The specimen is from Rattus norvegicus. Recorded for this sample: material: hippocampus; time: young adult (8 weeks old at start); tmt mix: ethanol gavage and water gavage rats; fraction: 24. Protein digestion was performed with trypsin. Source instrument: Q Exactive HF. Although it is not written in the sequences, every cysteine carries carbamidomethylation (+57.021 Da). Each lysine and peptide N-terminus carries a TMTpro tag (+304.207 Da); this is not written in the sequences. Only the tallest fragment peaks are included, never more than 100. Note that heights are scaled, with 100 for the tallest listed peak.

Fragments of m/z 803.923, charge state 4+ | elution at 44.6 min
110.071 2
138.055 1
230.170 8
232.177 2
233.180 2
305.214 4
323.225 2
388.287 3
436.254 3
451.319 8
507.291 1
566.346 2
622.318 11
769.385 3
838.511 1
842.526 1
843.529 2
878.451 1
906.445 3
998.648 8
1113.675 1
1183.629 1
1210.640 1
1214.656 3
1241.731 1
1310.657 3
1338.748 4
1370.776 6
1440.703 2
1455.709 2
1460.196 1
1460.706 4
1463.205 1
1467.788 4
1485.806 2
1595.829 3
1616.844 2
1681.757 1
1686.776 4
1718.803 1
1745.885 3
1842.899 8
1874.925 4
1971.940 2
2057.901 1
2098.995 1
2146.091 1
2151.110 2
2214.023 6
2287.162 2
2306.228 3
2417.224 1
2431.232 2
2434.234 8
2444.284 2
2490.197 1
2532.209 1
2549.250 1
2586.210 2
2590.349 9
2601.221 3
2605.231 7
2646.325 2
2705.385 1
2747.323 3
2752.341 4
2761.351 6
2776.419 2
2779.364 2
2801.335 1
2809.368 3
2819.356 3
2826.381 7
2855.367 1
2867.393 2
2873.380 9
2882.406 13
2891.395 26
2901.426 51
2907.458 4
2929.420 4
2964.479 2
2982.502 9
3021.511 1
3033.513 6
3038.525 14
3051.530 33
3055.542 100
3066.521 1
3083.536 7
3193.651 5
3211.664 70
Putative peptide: MADFHKEEMDEQDKDK, 0.90
PTMs: only the fixed ones
Assigned peaks: 451.32 y1, 566.35 y2, 998.65 y3, 1113.68 y4, 1241.73 y5, 1370.78 y6, 1485.81 y7, 1616.84 y8, 1745.89 y9, 1874.93 y10, 2444.28 y12, 436.25 b1, 507.29 b2, 622.32 b3, 769.39 b4, 906.45 b5, 1338.75 b6, 1467.79 b7, 1842.90 b10, 1971.94 b11, 878.45 a5, 110.07 imm H, 305.21 whole tag